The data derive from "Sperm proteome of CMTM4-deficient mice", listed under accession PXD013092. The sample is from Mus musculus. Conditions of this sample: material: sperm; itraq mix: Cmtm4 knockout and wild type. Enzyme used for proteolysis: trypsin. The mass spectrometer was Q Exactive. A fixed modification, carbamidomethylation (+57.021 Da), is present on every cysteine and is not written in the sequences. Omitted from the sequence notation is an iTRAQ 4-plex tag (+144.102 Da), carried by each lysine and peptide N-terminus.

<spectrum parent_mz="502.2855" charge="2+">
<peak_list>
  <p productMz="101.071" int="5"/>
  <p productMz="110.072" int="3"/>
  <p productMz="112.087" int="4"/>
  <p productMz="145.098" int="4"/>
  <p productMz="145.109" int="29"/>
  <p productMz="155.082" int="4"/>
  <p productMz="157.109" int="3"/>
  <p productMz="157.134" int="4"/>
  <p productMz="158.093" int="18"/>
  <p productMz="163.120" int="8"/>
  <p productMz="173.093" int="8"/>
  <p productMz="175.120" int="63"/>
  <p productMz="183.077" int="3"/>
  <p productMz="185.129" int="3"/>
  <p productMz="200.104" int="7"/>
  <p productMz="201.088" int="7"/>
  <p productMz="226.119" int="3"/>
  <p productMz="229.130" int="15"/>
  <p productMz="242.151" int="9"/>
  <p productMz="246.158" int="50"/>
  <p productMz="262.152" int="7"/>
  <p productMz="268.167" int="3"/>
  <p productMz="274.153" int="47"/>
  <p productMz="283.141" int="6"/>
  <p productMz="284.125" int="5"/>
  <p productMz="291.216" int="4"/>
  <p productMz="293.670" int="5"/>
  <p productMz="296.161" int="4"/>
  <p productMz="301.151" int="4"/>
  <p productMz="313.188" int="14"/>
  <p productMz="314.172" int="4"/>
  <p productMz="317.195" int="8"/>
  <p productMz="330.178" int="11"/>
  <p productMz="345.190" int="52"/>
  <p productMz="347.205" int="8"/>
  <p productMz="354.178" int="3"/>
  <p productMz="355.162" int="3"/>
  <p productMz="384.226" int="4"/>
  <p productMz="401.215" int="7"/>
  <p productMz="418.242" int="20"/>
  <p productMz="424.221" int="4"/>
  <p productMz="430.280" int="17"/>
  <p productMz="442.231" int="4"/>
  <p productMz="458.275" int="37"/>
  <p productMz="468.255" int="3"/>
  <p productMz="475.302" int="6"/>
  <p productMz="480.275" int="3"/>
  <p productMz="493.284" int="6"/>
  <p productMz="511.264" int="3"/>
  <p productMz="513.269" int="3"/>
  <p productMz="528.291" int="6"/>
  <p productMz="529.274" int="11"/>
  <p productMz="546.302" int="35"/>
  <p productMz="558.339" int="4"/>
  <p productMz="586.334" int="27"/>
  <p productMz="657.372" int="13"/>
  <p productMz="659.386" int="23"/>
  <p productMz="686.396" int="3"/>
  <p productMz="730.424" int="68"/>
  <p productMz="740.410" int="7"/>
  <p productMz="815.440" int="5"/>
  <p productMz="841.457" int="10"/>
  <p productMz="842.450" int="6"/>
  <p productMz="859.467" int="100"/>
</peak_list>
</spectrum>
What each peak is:
175.12: y1 +R
246.16: y2 +A
347.21: y3 +T
418.24: y4 +A
546.30: y5 +Q
659.39: y6 +I
730.42: y7 +A
274.15: b1 +E
345.19: b2 +A
458.28: b3 +I
586.33: b4 +Q
657.37: b5 +A
157.11: y1-H2O
158.09: y1-NH3
229.13: y2-NH3
330.18: y3-NH3
401.22: y4-NH3
528.29: y5-H2O
529.27: y5-NH3
740.41: b6-H2O
317.20: a2
430.28: a3
558.34: a4
493.28: precursor-H2O^2
145.10: internal-AT-CO
155.08: internal-AT-H2O
157.13: internal-AI-CO
173.09: internal-AT
185.13: internal-AI
200.10: internal-QA
242.15: internal-IQ
283.14: internal-QAT-H2O
301.15: internal-QAT
313.19: internal-AIQ
384.23: internal-AIQA
101.07: imm Q
112.09: imm R-NH3
145.11: cleaved tag
Proposed peptide: EAIQATAR - almost certain
Theoretical neutral mass: 1002.5580 Da | Error: -1.5 ppm | Intensity explained: 76% | Backbone bonds with an ion: 7 of 7 | Measured neutral mass: 1002.556 Da